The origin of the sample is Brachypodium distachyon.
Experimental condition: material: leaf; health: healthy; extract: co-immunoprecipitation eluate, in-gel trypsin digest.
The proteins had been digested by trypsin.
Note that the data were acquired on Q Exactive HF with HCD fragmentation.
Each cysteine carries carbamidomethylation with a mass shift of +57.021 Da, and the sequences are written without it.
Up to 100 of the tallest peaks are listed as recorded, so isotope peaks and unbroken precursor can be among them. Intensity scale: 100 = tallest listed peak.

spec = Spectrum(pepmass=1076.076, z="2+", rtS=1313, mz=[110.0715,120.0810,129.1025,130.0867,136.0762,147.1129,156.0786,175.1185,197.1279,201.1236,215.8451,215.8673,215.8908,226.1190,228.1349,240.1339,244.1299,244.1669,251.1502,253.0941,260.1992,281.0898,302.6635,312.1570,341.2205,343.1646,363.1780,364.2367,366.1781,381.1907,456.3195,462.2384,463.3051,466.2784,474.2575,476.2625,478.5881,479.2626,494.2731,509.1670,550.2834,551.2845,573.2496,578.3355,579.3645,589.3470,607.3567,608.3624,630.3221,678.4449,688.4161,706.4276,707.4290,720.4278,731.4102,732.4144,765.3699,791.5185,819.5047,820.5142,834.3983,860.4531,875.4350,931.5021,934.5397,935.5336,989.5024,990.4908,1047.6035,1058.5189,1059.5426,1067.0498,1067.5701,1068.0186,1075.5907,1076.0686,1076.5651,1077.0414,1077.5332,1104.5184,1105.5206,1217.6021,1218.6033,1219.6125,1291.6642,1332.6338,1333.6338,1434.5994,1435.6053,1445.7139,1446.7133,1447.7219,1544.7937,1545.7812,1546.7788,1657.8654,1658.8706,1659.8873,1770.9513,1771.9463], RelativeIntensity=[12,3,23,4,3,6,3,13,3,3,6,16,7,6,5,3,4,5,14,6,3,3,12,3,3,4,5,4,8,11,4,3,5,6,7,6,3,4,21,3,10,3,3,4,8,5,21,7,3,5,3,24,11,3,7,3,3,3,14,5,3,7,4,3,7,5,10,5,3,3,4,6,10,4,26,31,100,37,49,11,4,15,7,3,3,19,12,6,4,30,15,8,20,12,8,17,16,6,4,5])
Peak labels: 474.26 -> y5 | 731.41 -> y7 +RT | 860.45 -> y8 +E | 989.50 -> y9 +E | 1104.52 -> y10 +D | 1217.60 -> y11 +I | 1332.63 -> y12 +D | 1445.71 -> y13 +I | 1544.79 -> y14 +V | 1657.87 -> y15 +L | 1770.95 -> y16 +L | 244.13 -> b2 +KD | 381.19 -> b3 +H | 494.27 -> b4 +L | 607.36 -> b5 +L | 706.43 -> b6 +V | 819.50 -> b7 +I | 934.54 -> b8 +D | 226.12 -> b2-18 | 363.18 -> b3-18 | 476.26 -> b4-18 | 589.35 -> b5-18 | 688.42 -> b6-18 | 466.28 -> a4 | 579.36 -> a5 | 791.52 -> a7 | 1067.57 -> p-17(2+) | 1076.07 -> p(2+) | 251.15 -> internal HL | 253.09 -> internal DH | 364.24 -> internal HLL | 366.18 -> internal DHL | 463.31 -> internal HLLV | 479.26 -> internal DHLL | 110.07 -> imm H | 608.36 -> b5 13C | 707.43 -> b6 13C | 732.41 -> y7 13C | 820.51 -> b7 13C | 1105.52 -> y10 13C | 1218.60 -> y11 13C | 1219.61 -> y11 13C2 | 1333.63 -> y12 13C | 1446.71 -> y13 13C | 1447.72 -> y13 13C2 | 1658.87 -> y15 13C | 1659.89 -> y15 13C2 | 1771.95 -> y16 13C
Possible sequences:
#1 KDHLLVIDIDEERTPITGS: high
Chemical formula: C93H155N25O33; Theoretical neutral mass: 2150.1219 Da; Cleavages seen: 12 of 18; Precursor neutral mass: 2150.137 Da; Order taken from the database: K1-D2, R13-T14, P15-S19